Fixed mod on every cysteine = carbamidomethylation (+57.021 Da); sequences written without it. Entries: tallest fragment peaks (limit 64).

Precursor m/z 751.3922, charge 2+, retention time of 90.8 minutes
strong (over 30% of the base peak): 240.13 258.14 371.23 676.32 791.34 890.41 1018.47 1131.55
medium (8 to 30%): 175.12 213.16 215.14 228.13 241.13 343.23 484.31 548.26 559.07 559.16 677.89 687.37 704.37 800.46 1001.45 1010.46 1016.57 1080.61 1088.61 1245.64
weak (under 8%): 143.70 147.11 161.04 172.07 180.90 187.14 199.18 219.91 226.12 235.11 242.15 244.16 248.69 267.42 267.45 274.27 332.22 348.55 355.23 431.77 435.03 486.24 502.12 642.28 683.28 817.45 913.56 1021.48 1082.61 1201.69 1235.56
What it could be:
1) [Carbamyl]-TILLQVDQNCVR (firm)
Mods: carbamylation on the N-terminus | Molecular formula: C62H108N20O21S | Calculated mass: 1500.7719 Da | Error: -1.3 ppm | Backbone bonds with an ion: 8 of 11 | Organism: Homo sapiens
Fragment matches: 175.12 (y1) | 228.13 (internal QV) | 240.13 (b2-H2O) | 242.15 (internal LQ) | 258.14 (b2) | 343.23 (a3) | 355.23 (internal LLQ) | 371.23 (b3) | 484.31 (b4) | 548.26 (y4) | 676.32 (y5) | 791.34 (y6) | 890.41 (y7) | 1001.45 (y8-NH3) | 1018.47 (y8) | 1131.55 (y9)

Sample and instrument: The analysed material came from Homo sapiens. Conditions of this sample: strain: NB4; material: cells; medium: RPMI-1640; method: label-free nanoLC-MS/MS, Q Exactive, Top10 HCD. The protease here was trypsin. Fragmentation: HCD.